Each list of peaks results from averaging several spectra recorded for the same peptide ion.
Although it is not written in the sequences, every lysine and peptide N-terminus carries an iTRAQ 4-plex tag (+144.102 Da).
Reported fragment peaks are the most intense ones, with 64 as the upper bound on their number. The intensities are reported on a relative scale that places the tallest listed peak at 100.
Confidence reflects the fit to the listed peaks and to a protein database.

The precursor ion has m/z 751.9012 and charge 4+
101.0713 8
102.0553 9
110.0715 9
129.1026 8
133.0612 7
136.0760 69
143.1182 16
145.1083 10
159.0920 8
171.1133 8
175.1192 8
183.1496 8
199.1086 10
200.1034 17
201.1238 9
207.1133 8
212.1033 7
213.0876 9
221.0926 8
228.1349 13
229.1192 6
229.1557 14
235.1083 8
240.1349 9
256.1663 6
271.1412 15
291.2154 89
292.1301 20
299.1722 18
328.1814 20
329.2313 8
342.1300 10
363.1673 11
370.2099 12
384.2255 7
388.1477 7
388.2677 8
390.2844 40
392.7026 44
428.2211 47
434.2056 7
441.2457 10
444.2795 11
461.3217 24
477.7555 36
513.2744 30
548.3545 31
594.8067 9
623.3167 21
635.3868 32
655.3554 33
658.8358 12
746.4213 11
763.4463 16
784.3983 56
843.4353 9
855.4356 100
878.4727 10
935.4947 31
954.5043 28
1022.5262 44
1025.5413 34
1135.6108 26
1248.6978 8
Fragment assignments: y1 291.2154, y2 390.2844, y3 461.3217, y4 548.3545, y5 635.3868, y6 763.4463, y7 878.4727, y8 935.4947, y9 1022.5262, y10 1135.6108, y11 1248.6978, b2 329.2313, b5 655.3554, b6 784.3983, b7 855.4356, b8 954.5043, b9 1025.5413, y6-NH3 746.4213, AV-CO internal 143.1182, AV internal 171.1133, QA internal 200.1034, LS internal 201.1238, AY-CO internal 207.1133, NP internal 212.1033, PD internal 213.0876, YG internal 221.0926, IN internal 228.1349, AY internal 235.1083, AAI internal 256.1663, QAA internal 271.1412, AYG internal 292.1301, AVQ internal 299.1722, PDE internal 342.1300, AYGA internal 363.1673, AAVQ internal 370.2099, QAAI internal 384.2255, SGDQ internal 388.1477, imm. Q 101.0713, imm. E 102.0553, imm. Y 136.0760, whole tag 145.1083
Proposed sequence: AINPDEAVAYGAAVQAAILSGDQSSAVK (0.99)
PTMs: only the fixed ones
Chemical formula: C125[13C]6H214N34[15N]2O44
Theoretical neutral mass: 3003.5757 Da
Explained intensity: 73%
Order not shown by the fragments: A1-I2, N3-D5, Y10-A17

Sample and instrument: The sample under study is from Plasmodium falciparum. Ions fragmented via HCD.